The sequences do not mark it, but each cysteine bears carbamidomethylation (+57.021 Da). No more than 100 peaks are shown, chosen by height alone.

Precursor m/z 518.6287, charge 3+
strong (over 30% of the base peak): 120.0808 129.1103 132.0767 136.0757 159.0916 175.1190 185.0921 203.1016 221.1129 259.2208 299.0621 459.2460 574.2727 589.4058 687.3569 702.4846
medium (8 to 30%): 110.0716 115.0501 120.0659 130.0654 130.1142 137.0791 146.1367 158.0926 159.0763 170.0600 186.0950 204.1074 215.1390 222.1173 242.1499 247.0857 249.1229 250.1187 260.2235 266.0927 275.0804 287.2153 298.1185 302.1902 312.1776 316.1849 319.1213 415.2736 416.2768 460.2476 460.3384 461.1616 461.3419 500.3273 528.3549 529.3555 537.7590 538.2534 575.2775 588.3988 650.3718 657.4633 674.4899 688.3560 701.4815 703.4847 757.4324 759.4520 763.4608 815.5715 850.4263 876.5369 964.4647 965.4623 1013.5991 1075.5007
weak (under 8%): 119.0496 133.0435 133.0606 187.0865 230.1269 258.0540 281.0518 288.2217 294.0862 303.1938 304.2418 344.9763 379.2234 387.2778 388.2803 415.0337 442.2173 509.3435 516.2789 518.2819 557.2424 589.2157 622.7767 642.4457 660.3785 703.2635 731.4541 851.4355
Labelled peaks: 175.12 y1 +R | 650.37 y5 | 763.46 y6 +L | 876.54 y7 +L | 1013.60 y8 +H | 185.09 b2 +PS | 158.09 y1-NH3 | 110.07 immonium H | 159.09 immonium W | 186.10 b2 M+1
Possible identities:
1) PSAWVHLLHQLPR [doubtful]
Precursor neutral mass: 1552.864 Da

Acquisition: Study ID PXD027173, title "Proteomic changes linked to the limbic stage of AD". The sample derives from Homo sapiens. Sample conditions: material: brain tissue, entorhinal cortex; clinical group: Alzheimer's disease (Braak stage III-IV); extract: NAS-d3 chemical acetylation, unenriched peptides (global proteome and acetylome). The protease here was trypsin. The spectra come from Q Exactive HF, and fragmentation was by HCD.